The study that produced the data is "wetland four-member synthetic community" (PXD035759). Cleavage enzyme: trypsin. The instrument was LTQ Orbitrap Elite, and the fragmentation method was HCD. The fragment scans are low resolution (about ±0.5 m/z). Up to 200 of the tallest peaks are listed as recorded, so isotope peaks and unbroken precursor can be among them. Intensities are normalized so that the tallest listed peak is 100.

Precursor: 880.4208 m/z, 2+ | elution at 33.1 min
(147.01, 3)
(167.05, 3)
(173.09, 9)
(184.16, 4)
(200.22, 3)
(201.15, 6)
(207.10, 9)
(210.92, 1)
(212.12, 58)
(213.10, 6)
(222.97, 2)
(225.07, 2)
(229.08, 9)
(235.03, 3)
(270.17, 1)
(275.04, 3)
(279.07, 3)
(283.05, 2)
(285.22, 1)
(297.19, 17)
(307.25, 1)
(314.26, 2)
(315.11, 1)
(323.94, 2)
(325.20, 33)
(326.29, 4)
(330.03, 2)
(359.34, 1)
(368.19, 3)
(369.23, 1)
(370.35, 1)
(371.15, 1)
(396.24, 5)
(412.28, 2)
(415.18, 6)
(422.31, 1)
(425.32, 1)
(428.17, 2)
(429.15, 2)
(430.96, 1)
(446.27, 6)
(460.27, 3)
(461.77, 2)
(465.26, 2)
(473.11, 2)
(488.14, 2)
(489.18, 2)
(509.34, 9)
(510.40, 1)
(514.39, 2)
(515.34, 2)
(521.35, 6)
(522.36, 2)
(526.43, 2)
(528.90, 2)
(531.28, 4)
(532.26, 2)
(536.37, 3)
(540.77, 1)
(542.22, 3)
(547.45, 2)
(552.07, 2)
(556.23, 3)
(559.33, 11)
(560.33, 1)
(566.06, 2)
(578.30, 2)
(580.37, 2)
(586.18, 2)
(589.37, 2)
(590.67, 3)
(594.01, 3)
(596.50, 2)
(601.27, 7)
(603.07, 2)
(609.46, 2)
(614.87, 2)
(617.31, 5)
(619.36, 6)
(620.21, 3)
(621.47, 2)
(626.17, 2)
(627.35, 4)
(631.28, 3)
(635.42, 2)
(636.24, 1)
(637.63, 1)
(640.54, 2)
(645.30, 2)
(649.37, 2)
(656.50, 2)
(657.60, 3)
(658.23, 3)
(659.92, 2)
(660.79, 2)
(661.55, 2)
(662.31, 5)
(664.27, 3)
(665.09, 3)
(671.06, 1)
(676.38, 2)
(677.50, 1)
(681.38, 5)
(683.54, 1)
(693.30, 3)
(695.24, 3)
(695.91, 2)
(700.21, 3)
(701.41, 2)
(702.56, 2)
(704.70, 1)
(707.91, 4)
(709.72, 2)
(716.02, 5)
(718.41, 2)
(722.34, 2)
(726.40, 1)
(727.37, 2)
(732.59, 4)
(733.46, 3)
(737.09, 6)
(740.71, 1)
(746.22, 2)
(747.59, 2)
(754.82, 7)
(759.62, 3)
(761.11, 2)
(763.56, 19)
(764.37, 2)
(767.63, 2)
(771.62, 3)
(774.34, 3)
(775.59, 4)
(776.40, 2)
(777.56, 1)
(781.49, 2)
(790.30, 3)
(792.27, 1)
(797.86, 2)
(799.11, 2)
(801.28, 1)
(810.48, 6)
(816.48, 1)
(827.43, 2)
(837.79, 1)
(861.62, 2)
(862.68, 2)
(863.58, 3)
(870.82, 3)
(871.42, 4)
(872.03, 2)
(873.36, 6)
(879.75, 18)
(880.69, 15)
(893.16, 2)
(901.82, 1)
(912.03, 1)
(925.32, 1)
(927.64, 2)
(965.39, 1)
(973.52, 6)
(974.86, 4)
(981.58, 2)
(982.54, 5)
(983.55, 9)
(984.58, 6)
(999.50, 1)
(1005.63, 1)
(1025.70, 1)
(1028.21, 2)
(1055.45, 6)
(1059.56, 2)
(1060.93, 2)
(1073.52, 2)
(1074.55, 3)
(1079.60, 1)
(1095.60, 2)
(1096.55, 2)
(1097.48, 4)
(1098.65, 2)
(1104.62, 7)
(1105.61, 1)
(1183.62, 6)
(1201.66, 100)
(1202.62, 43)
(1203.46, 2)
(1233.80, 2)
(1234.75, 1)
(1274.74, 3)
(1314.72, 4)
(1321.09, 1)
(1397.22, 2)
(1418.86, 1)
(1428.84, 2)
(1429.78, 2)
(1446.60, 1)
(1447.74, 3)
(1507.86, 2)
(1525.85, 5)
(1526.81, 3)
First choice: YAPNIPMYEGDSFKK
P(correct): 0.99
Could also be: none
Mods: none | Formula: C81H118N18O24S | Theoretical neutral mass: 1758.8287 Da | Precursor mass error: -0.9 ppm | Bonds covered: 9 of 14 | From protein: Glucanase (Ccel_0734, B8I7V6) | Stretches of unproven order: Y1-A2, G10-D11, S12-K15
Peak labels:
a2: 207.10
b4-NH3: 429.15
b4: 446.27
y4: 509.34
y4 iso1: 510.40
a5: 531.28
b5: 559.33
b5 iso1: 560.33
y6: 681.38
y13^2: 763.56
y7: 810.48
y8: 973.52
y9: 1104.62
y9 iso1: 1105.61
y10-H2O: 1183.62
y10: 1201.66
y10 iso1: 1202.62
y11: 1314.72
y12: 1428.84
y12 iso1: 1429.78
y13: 1525.85
y13 iso1: 1526.81